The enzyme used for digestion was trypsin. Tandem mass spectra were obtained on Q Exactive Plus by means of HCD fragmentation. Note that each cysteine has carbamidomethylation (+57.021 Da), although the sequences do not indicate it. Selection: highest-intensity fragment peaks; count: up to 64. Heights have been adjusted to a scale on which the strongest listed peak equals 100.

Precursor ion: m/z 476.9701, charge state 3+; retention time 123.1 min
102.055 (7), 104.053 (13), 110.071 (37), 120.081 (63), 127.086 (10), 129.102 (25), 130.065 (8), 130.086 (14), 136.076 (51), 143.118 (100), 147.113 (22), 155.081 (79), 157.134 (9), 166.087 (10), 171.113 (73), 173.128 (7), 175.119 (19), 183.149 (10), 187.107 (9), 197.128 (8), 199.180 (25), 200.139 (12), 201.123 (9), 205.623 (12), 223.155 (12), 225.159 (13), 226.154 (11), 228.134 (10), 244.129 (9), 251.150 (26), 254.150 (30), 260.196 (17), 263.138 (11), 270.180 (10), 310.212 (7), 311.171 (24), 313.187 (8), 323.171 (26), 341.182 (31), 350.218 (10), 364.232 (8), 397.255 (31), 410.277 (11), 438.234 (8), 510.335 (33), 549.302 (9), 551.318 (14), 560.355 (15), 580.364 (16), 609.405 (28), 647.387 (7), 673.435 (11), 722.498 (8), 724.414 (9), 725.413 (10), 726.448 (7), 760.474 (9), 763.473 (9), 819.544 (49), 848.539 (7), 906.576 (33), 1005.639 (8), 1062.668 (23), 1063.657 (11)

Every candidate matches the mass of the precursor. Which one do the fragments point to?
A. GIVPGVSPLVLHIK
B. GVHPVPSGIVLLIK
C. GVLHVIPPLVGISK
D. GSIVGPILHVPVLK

GIVPGVSPLVLHIK, candidate A.

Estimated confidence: confident
Labelled peaks: a(2) = 143.118; int. PG = 155.081; b(2) = 171.113; y(7) = 819.544; Imm-H = 110.071; y(4) = 510.335; y(8) = 906.576; int. PGVS = 341.182; y(3) = 397.255; int. VPG = 254.150; y(5) = 609.405; int. LH = 251.150; y(1)-H2O = 129.102; y(10) = 1062.668; y(1) = 147.113; y(2) = 260.196; y(11)++ = 580.364; int. PLVLH = 560.355; y(1)-NH3 = 130.086; int. PGVSPL = 551.318; int. LH-CO = 223.155; y(7)++ = 410.277; int. PLVLHI = 673.435; b(3) = 270.180; int. VLH = 350.218; int. PG-CO = 127.086; int. GVS = 244.129; int. VS = 187.107; y(6) = 722.498; int. VP = 197.128; int. PGVSP = 438.234; int. LHI = 364.232; y(9) = 1005.639; int. IVP = 310.212